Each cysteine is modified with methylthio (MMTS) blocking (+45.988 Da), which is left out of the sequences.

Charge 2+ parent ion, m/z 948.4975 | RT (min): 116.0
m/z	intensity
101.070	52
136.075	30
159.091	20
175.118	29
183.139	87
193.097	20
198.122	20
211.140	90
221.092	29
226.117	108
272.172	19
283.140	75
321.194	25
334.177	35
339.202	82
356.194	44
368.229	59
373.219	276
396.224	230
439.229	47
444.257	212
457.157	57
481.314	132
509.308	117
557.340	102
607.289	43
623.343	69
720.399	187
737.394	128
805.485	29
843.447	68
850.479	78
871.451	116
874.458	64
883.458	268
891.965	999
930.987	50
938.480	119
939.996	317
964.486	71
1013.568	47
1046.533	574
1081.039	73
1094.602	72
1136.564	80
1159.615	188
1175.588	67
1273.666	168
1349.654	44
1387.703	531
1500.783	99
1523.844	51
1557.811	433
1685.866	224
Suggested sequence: LPQGINNIYYYLAPTR [0.90]
Modifications: none
Chemical formula: C89H134N22O24
Theoretical neutral mass: 1894.9941 Da
Intensity explained: 80%
Measured neutral mass: 1894.980 Da
Order not shown by the fragments: P14-T15
Ion assignments: immonium Q at 101.07, immonium Y at 136.08, y1 at 175.12, int PQ-CO at 198.12, int PQ at 226.12, int PQG at 283.14, b3-H2O at 321.19, b3 at 339.20, y3-NH3 at 356.19, a4 at 368.23, y3 at 373.22, b4 at 396.22, y4 at 444.26, a5 at 481.31, b5 at 509.31, y5 at 557.34, y6 at 720.40, b7 at 737.39, b8 at 850.48, y7 at 883.46, y15++ at 891.97, precursor-NH3++ at 940.00, y8 at 1046.53, y9 at 1159.62, y10 at 1273.67, y11 at 1387.70, y12 at 1500.78, y13 at 1557.81, y14 at 1685.87

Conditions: Species sampled: Paramecium triaurelia. Conditions of this sample: strain: 51; material: whole cells; time: about 1.5 h before onset of autogamy; extract: anti-FLAG immunoprecipitation. Enzyme: trypsin. Spectrometer: LTQ Orbitrap Elite.